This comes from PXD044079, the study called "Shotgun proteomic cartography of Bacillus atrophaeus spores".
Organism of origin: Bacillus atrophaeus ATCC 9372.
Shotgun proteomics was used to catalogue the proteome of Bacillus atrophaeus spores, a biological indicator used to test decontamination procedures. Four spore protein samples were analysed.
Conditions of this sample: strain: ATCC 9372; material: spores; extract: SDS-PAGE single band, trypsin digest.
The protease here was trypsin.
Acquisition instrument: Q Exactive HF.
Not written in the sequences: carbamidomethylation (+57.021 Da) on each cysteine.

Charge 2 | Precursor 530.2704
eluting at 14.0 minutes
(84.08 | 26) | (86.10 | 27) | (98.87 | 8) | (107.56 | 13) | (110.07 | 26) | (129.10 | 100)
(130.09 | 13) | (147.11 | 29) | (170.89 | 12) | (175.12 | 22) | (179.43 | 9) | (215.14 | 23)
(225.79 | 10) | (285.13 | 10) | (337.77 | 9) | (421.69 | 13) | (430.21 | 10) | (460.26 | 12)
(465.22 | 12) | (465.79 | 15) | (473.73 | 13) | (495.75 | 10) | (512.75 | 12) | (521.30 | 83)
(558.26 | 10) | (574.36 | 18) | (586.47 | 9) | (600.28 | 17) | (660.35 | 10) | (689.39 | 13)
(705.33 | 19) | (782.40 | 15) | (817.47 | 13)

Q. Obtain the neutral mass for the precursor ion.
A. Computed: 1058.526 Da. Method: (m/z − 1.00728) × 2.

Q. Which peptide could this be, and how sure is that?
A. {"ISHFDRER": 0.95}

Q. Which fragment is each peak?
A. Imm-L/I 86.10, Imm-H 110.07, y1 175.12, y5-NH3 705.33, b5 600.28, y6-NH3 2+ 421.69, y7 2+ 473.73, y7-NH3 2+ 465.22, y3 460.26, y4-NH3 558.26, y6 2+ 430.21

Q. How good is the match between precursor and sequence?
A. We calculate m/z 530.2701, so the error is +0.5 ppm.

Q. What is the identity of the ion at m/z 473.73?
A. The ion y7 2+ gives the peak at m/z 473.73; it corresponds to the last 7 residues (SHFDRER), charge 2+.

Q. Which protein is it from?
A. Catalase (BATR1942_17275, A0ABM5M2Q5), residues 69 to 76.